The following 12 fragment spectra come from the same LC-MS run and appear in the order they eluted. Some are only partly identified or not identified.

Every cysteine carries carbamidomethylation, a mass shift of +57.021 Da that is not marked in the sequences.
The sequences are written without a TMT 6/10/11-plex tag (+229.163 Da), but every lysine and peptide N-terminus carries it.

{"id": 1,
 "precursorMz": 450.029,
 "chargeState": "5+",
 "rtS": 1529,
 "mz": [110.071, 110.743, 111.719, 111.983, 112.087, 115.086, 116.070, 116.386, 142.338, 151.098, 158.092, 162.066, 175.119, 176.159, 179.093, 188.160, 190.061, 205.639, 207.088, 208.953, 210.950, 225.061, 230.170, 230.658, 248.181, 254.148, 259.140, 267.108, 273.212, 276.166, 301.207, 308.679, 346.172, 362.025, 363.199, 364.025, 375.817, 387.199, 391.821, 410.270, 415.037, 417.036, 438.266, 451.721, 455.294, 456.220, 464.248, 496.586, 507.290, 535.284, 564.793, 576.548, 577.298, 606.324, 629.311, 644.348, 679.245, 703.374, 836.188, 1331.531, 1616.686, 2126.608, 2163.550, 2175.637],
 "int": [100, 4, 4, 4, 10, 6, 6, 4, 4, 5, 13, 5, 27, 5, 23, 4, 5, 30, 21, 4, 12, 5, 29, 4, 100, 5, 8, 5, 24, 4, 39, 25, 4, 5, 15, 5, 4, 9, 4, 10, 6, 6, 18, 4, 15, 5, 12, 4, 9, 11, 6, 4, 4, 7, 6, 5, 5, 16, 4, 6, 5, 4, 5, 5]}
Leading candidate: ARAHSHEEAS[+79.9663]RPAATSTR via the M+2 peak (strong, 90%)
Annotated peaks: 175.119 = y1, 276.166 = y2, 363.199 = y3, 464.248 = y4, 535.284 = y5, 606.324 = y6, 703.374 = y7, 301.207 = b1, 158.092 = y1-NH3, 259.140 = y2-NH3, 346.172 = y3-NH3, 564.793 = y11-H3PO4 2+, 629.311 = y12-H3PO4 2+, 273.212 = a1, 110.071 = imm. H, 112.087 = imm. R-NH3, 230.170 = intact tag

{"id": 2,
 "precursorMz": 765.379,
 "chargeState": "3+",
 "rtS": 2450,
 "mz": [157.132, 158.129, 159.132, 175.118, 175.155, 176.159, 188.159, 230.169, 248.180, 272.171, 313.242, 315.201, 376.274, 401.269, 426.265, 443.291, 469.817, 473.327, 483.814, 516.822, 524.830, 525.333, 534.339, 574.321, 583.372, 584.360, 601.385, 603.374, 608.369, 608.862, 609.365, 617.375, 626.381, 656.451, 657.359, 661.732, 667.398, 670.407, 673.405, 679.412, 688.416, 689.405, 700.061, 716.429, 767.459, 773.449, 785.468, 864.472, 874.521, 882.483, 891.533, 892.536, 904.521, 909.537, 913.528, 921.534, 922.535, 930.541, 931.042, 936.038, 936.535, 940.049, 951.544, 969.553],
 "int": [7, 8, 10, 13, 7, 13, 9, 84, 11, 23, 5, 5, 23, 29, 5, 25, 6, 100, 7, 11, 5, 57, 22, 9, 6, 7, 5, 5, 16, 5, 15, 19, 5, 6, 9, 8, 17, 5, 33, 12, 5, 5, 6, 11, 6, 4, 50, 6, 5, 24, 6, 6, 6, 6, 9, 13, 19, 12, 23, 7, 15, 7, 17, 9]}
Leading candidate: GRPS[+79.9663]KT[+79.9663]PS[+79.9663]PSQPK (very strong, 98%)
Annotated peaks: 376.274 = y1, 473.327 = y2, 601.385 = y3, 688.416 = y4, 785.468 = y5, 443.291 = b2, 583.372 = y3-H2O, 584.360 = y3-NH3, 670.407 = y4-H2O, 767.459 = y5-H2O, 951.544 = y7-H3PO4, 426.265 = b2-NH3, 609.365 = b4-H3PO4, 483.814 = b5-H3PO4 2+, 574.321 = b6-H3PO4 2+, 230.169 = intact tag

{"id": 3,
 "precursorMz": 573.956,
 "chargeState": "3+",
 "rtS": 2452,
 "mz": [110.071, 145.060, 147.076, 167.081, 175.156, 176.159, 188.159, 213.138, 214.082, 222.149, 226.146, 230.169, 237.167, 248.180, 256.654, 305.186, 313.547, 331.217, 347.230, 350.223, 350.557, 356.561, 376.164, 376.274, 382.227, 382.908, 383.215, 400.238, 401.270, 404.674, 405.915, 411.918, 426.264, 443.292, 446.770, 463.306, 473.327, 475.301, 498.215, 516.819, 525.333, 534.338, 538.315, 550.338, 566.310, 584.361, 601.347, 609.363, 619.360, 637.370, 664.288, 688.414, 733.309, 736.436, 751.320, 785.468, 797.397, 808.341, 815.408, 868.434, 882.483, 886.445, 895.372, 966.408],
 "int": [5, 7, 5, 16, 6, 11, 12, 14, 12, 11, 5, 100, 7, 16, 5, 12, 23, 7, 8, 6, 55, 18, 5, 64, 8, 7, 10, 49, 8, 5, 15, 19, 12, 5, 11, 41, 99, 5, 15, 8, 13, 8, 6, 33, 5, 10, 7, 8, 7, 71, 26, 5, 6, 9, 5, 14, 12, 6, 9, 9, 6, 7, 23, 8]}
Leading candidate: TS[+79.9663]PSSGSAVSSSK (very strong, 98%)
Annotated peaks: 376.274 = y1, 463.306 = y2, 550.338 = y3, 637.370 = y4, 736.436 = y5, 331.217 = b1, 498.215 = b2, 619.360 = y4-H2O, 400.238 = b2-H3PO4, 664.288 = b4-H2O, 751.320 = b5-H2O, 808.341 = b6-H2O, 815.408 = b7-H3PO4, 895.372 = b7-H2O, 886.445 = b8-H3PO4, 966.408 = b8-H2O, 230.169 = intact tag

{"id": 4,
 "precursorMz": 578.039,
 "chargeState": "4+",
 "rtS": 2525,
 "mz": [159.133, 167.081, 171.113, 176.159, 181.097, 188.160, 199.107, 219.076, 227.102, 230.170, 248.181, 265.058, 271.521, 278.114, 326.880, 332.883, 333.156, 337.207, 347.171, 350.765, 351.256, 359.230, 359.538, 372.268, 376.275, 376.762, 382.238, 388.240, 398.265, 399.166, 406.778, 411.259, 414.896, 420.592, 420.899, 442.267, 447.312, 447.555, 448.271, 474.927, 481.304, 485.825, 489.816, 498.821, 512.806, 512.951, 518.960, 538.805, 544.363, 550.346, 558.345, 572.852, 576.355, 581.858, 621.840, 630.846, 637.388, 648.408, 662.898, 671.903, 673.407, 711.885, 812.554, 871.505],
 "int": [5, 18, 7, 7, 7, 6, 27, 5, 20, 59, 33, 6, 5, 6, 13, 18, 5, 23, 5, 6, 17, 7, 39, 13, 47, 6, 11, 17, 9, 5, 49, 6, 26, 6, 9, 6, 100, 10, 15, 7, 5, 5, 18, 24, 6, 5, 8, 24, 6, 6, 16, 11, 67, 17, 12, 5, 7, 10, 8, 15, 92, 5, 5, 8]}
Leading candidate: KRS[+79.9663]PS[+79.9663]PS[+79.9663]PTPEAK (weak, 45%); alternatively KRS[+79.9663]PS[+79.9663]PSPT[+79.9663]PEAK (very weak, 30%); alternatively KRS[+79.9663]PSPS[+79.9663]PT[+79.9663]PEAK (very weak, 20%)
The doubt is over which residue is modified.
Annotated peaks (first sequence): 376.275 = y1, 447.312 = y2, 576.355 = y3, 673.407 = y4, 337.207 = y4 2+, 871.505 = y6, 372.268 = b2 2+, 558.345 = y3-H2O, 812.554 = b3-H3PO4, 406.778 = b3-H3PO4 2+, 538.805 = b5-H3PO4 2+, 171.113 = int. PT-CO, 181.097 = int. PT-H2O, 199.107 = int. PT, 227.102 = int. PE, 265.058 = int. S[+79.9663]P, 230.170 = intact tag

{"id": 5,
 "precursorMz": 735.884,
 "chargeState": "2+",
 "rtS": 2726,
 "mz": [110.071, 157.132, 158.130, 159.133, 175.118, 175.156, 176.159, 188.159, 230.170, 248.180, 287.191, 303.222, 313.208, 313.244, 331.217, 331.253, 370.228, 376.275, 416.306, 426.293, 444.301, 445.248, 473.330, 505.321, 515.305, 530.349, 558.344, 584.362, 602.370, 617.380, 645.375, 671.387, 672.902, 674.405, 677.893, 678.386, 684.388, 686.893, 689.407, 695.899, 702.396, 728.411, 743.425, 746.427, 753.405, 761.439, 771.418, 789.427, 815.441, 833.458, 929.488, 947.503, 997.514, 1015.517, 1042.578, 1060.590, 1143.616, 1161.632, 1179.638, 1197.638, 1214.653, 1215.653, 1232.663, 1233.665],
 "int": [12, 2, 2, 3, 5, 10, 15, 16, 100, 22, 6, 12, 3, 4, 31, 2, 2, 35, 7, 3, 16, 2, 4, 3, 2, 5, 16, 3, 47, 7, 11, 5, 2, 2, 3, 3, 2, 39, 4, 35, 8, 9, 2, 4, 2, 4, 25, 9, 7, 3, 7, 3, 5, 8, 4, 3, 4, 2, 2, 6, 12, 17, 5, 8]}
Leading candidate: TLNSGS[+79.9663]PEK (very strong, 98%)
Annotated peaks: 376.275 = y1, 505.321 = y2, 602.370 = y3, 331.217 = b1, 444.301 = b2, 558.344 = b3, 645.375 = b4, 702.396 = b5, 584.362 = y3-H2O, 671.387 = y4-H3PO4, 728.411 = y5-H3PO4, 815.441 = y6-H3PO4, 929.488 = y7-H3PO4, 1042.578 = y8-H3PO4, 426.293 = b2-H2O, 684.388 = b5-H2O, 771.418 = b6-H3PO4, 997.514 = b8-H3PO4, 303.222 = a1, 416.306 = a2, 530.349 = a3, 617.380 = a4, 674.405 = a5, 686.893 = parent-H3PO4 2+, 230.170 = intact tag

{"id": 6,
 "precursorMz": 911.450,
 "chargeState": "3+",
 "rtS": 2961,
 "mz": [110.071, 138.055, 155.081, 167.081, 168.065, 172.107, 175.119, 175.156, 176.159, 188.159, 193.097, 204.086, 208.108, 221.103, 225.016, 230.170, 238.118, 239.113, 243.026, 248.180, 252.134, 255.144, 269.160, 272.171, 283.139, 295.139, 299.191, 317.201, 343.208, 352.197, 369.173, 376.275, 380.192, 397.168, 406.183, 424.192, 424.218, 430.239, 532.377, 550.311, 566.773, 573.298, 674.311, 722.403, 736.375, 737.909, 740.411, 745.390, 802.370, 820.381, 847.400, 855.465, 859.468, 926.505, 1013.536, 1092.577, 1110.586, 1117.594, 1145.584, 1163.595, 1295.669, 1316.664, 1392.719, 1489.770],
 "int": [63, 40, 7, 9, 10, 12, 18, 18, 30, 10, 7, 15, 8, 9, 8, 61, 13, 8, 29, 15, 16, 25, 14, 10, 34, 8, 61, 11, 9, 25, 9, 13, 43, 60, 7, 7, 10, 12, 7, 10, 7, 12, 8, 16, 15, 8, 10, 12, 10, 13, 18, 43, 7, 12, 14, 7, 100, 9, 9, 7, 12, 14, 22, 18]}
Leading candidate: S[+79.9663]PPTQHTGQPPGQPSAPSQLSAPR (very strong, 99%)
Annotated peaks: 175.119 = y1, 272.171 = y2, 343.208 = y3, 172.107 = y3 2+, 430.239 = y4, 855.465 = y8, 926.505 = y9, 1013.536 = y10, 1110.586 = y11, 1295.669 = y13, 1392.719 = y14, 1489.770 = y15, 745.390 = y15 2+, 397.168 = b1, 820.381 = b5, 255.144 = y2-NH3, 1092.577 = y11-H2O, 674.311 = b4-H2O, 722.403 = b5-H3PO4, 802.370 = b5-H2O, 859.468 = b6-H3PO4, 1145.584 = b9-H3PO4, 573.298 = b9-H3PO4 2+, 369.173 = a1, 155.081 = int. PG, 221.103 = int. HT-H2O, 239.113 = int. HT, 252.134 = int. PPG, 283.139 = int. GQP, 380.192 = int. GQPP, 424.192 = int. QHTG, 424.218 = int. PPTQ, 110.071 = imm. H, 230.170 = intact tag

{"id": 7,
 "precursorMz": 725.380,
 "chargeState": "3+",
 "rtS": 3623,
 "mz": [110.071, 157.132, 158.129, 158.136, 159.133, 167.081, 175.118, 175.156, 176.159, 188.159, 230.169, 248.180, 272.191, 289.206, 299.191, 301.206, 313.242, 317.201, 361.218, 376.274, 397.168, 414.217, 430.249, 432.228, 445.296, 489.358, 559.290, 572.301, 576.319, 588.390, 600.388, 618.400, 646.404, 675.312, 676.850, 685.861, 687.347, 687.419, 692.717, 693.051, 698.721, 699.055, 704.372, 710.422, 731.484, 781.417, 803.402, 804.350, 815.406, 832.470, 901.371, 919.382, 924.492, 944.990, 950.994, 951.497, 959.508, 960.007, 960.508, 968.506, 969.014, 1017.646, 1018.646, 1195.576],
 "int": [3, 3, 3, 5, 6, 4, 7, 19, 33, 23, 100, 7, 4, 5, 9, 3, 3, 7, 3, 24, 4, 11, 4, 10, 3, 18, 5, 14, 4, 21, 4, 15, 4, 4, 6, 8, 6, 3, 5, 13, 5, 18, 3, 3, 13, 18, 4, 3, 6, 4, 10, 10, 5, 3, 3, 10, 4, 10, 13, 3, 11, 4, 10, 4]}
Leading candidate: SDNEEDS[+79.9663]KIELK (very strong, 99%)
Annotated peaks: 376.274 = y1, 489.358 = y2, 618.400 = y3, 731.484 = y4, 317.201 = b1, 432.228 = b2, 675.312 = b4, 804.350 = b5, 919.382 = b6, 600.388 = y3-H2O, 414.217 = b2-H2O, 901.371 = b6-H2O, 289.206 = a1, 692.717 = parent-H3PO4 3+, 230.169 = intact tag, 693.051 = parent-H3PO4 3+ 13C

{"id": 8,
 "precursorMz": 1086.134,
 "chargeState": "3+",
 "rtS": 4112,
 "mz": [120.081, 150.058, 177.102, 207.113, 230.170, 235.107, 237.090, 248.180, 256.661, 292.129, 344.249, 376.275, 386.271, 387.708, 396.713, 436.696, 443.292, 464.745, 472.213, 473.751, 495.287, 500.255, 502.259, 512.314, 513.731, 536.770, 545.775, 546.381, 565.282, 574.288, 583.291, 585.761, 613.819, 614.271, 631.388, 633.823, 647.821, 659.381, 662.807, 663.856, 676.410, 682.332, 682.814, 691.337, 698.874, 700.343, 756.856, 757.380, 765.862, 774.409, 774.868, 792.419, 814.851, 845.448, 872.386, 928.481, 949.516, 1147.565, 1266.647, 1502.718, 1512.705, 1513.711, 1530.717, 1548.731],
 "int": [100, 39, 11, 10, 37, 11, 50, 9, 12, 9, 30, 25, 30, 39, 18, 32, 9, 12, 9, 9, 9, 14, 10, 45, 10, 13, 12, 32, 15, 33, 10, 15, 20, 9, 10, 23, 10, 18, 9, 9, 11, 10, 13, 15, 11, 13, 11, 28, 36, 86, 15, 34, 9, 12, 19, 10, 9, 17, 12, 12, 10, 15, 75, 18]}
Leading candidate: RGS[+79.9663]FDATGSGFSM[+15.9949]TFSSSSYSSSGYGRR via the M+2 peak (moderate, 75%)
Annotated peaks: 386.271 = b1, 443.292 = b2, 872.386 = b5, 436.696 = b5 2+, 472.213 = b6 2+, 512.314 = b3-H3PO4, 256.661 = b3-H3PO4 2+, 659.381 = b4-H3PO4, 774.409 = b5-H3PO4, 387.708 = b5-H3PO4 2+, 845.448 = b6-H3PO4, 473.751 = b7-H3PO4 2+, 513.731 = b7-H2O 2+, 502.259 = b8-H3PO4 2+, 545.775 = b9-H3PO4 2+, 585.761 = b9-H2O 2+, 1147.565 = b10-H3PO4, 574.288 = b10-H3PO4 2+, 614.271 = b10-H2O 2+, 647.821 = b11-H3PO4 2+, 691.337 = b12-H3PO4 2+, 207.113 = int. FS-CO, 235.107 = int. FS, 292.129 = int. SGF, 120.081 = imm. F, 230.170 = intact tag

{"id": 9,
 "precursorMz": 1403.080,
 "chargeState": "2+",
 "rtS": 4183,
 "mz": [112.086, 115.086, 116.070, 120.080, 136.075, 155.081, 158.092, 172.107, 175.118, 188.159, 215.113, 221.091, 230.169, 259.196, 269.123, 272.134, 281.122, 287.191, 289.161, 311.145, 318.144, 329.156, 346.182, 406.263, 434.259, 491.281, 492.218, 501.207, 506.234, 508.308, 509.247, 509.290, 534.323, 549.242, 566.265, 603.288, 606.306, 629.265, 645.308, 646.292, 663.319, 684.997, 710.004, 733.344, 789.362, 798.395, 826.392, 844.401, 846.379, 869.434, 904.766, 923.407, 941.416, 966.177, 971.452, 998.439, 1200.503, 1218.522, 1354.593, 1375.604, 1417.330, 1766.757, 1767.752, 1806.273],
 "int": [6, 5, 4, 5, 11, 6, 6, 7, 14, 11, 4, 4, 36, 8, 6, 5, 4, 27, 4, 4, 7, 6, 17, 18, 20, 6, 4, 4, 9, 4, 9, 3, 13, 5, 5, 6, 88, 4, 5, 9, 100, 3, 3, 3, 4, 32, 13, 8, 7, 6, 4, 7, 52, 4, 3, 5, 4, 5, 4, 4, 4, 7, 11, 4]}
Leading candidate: GFGDGYNGYGGGPGGGNFGGS[+79.9663]PGYGGGR via the M+1 peak (strong, 85%); alternatively GFGDGYN[+0.9840]GY[+79.9663]GGGPGGGNFGGSPGYGGGR (very weak, 10%)
Annotated peaks (first sequence): 175.118 = y1, 289.161 = y3, 346.182 = y4, 509.247 = y5, 566.265 = y6, 287.191 = b1, 434.259 = b2, 491.281 = b3, 606.306 = b4, 826.392 = b6, 158.092 = y1-NH3, 215.113 = y2-NH3, 272.134 = y3-NH3, 329.156 = y4-NH3, 492.218 = y5-NH3, 549.242 = y6-NH3, 646.292 = y7-NH3, 789.362 = y9-H3PO4, 846.379 = y10-H3PO4, 1375.604 = y16-H3PO4, 1766.757 = y21-H3PO4, 923.407 = b7-NH3, 1200.503 = b10-NH3, 259.196 = a1, 406.263 = a2, 798.395 = a6, 155.081 = int. GP, 221.091 = int. GY, 269.123 = int. GGGP, 318.144 = int. PGY, 112.086 = imm. R-NH3, 120.080 = imm. F, 136.075 = imm. Y, 230.169 = intact tag, 1767.752 = y21-H3PO4 13C

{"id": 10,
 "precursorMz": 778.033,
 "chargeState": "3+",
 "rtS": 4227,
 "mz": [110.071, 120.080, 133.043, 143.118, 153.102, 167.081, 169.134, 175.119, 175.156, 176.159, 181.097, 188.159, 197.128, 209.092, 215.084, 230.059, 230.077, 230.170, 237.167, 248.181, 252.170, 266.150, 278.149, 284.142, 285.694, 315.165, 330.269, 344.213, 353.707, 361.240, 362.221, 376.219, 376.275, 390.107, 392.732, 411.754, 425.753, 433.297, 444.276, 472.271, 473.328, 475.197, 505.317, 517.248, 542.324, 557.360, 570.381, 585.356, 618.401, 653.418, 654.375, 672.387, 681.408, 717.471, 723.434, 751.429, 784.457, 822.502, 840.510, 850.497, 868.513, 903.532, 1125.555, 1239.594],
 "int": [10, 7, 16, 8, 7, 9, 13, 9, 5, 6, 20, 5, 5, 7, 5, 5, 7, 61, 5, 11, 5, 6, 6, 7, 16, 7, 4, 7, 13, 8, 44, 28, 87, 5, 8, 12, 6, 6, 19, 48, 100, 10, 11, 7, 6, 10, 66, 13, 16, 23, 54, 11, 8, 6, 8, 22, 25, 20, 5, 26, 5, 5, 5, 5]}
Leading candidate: GGQLS[+79.9663]PVCN[+0.9840]GGIMT[+79.9663]PPK (strong, 90%)
Annotated peaks: 376.275 = y1, 473.328 = y2, 237.167 = y2 2+, 570.381 = y3, 285.694 = y3 2+, 344.213 = b2, 472.271 = b3, 585.356 = b4, 653.418 = y4-H3PO4, 784.457 = y5-H3PO4, 392.732 = y5-H3PO4 2+, 654.375 = b5-H3PO4, 751.429 = b6-H3PO4, 850.497 = b7-H3PO4, 1125.555 = b9-H3PO4, 1239.594 = b11-H3PO4, 444.276 = a3, 557.360 = a4, 169.134 = int. PV-CO, 197.128 = int. PV, 230.077 = int. N[+0.9840]GG, 390.107 = int. CN[+0.9840]GG, 133.043 = imm. C(cam), 230.170 = intact tag

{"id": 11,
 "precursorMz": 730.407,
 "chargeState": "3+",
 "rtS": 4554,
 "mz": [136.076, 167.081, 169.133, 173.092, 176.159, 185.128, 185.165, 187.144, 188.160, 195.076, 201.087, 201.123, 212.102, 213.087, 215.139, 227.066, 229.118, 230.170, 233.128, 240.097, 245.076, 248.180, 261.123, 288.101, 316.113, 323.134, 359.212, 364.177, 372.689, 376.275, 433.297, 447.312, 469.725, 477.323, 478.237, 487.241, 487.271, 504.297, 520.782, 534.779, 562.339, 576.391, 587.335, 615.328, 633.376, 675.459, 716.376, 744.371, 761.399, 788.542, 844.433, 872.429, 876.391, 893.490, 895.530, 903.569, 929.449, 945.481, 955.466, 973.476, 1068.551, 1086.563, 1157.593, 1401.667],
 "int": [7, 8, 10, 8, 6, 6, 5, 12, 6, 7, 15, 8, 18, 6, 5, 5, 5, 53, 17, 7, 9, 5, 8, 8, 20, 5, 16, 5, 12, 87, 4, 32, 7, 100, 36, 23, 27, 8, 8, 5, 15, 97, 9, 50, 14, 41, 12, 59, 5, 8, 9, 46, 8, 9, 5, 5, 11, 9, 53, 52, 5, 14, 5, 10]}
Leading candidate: EQQEQTIAEDLVVTK (very strong, 99%)
Annotated peaks: 376.275 = y1, 477.323 = y2, 576.391 = y3, 675.459 = y4, 788.542 = y5, 903.569 = y6, 359.212 = b1, 487.271 = b2, 615.328 = b3, 744.371 = b4, 872.429 = b5, 973.476 = b6, 1086.563 = b7, 1157.593 = b8, 1401.667 = b10, 955.466 = b6-H2O, 1068.551 = b7-H2O, 587.335 = a3, 716.376 = a4, 844.433 = a5, 945.481 = a6, 173.092 = int. AE-CO, 185.128 = int. IA, 187.144 = int. TI-CO, 201.087 = int. AE, 201.123 = int. VT, 215.139 = int. TI, 227.066 = int. ED-H2O, 229.118 = int. DL, 245.076 = int. ED, 316.113 = int. AED, 230.170 = intact tag

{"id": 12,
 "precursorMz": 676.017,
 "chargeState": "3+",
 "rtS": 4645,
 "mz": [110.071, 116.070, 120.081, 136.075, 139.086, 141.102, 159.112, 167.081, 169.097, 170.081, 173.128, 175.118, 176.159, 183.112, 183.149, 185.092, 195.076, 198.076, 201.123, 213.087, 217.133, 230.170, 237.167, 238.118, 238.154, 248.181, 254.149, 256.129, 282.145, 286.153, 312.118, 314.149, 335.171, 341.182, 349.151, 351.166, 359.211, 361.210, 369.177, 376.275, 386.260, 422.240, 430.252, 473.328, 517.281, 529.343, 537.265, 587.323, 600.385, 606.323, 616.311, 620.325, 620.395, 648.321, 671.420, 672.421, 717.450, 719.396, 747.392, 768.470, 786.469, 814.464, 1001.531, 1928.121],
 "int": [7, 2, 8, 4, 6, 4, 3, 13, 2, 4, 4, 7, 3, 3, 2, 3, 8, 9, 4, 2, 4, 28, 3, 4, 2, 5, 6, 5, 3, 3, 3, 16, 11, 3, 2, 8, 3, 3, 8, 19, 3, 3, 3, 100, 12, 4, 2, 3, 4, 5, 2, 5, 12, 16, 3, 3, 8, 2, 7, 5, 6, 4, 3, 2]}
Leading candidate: EASMVITES[+79.9663]PAALQLR via the M+1 peak (moderate, 80%); alternatively EASMVIT[+79.9663]ESPAALQLR via the M+1 peak (very weak, 10%)
The doubt is over which residue is modified.
Annotated peaks (first sequence): 175.118 = y1, 529.343 = y4, 600.385 = y5, 671.420 = y6, 768.470 = y7, 359.211 = b1, 430.252 = b2, 517.281 = b3, 648.321 = b4, 747.392 = b5, 620.325 = a4, 719.396 = a5, 230.170 = intact tag, 672.421 = y6 13C

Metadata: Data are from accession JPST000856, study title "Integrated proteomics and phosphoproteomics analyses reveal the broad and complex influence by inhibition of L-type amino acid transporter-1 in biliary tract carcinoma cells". Species sampled: Homo sapiens. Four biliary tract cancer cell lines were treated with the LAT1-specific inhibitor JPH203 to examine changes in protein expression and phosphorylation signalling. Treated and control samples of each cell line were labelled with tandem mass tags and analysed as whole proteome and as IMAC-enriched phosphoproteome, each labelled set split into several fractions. Sample details: strain: KKU-213; material: biliary tract cancer cells; extract: IMAC phosphopeptide enrichment. The proteins were cleaved with trypsin. Mass spectrometer used: Q Exactive.